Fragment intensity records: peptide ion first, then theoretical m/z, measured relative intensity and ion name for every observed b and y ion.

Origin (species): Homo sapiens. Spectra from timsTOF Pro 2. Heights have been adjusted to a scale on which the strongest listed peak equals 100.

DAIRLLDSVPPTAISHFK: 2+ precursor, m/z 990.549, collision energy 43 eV
294.1812 62 <y2> | 518.2722 42 <y4> | 569.3406 32 <b5> | 631.3562 49 <y5> | 682.4246 43 <b6>
797.4516 42 <b7> | 983.5520 100 <b9> | 997.5466 55 <y9> | 1183.6470 39 <y11>

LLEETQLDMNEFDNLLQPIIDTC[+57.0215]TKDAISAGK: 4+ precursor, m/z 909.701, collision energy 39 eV
227.1754 58 <b2> | 356.2180 52 <b3> | 576.2899 51 <y11^2> | 586.3083 34 <b5> | 633.8033 54 <y12^2>
714.3668 71 <b6> | 795.4138 100 <y15^2> | 827.4509 33 <b7> | 859.4431 79 <y16^2> | 890.4942 30 <y9>
915.9851 47 <y17^2> | 942.4778 52 <b8> | 972.5272 43 <y18^2> | 1029.5486 50 <y19^2> | 1050.5248 28 <y10>
1073.5183 37 <b9> | 1087.0621 73 <y20^2> | 1160.5963 57 <y21^2> | 1187.5613 10 <b10> | 1225.1176 29 <y22^2>
1266.5995 13 <y12> | 1316.6039 5 <b11> | 1578.6992 17 <b13>

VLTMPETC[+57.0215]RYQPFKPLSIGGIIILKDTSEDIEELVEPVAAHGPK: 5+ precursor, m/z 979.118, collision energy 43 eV
314.2074 8 <b3> | 388.7243 58 <y8^2> | 445.2479 82 <b4> | 502.7798 63 <y10^2> | 544.7650 66 <b9^2>
580.3202 33 <y6> | 679.3886 49 <y7> | 688.3644 69 <y13^2> | 690.3259 29 <b11^2> | 776.4413 100 <y8>
876.4340 28 <b14^2> | 905.4839 93 <y9> | 932.4216 32 <b8> | 981.5024 37 <b16^2> | 1004.5524 38 <y10>
1018.4946 38 <y19^2> | 1082.5420 18 <y20^2> | 1117.6365 12 <y11> | 1195.6261 14 <y22^2> | 1246.6790 32 <y12>
1251.6660 14 <b22^2> | 1252.1681 42 <y23^2> | 1308.2080 26 <b23^2> | 1365.7317 39 <y26^2> | 1375.7216 16 <y13>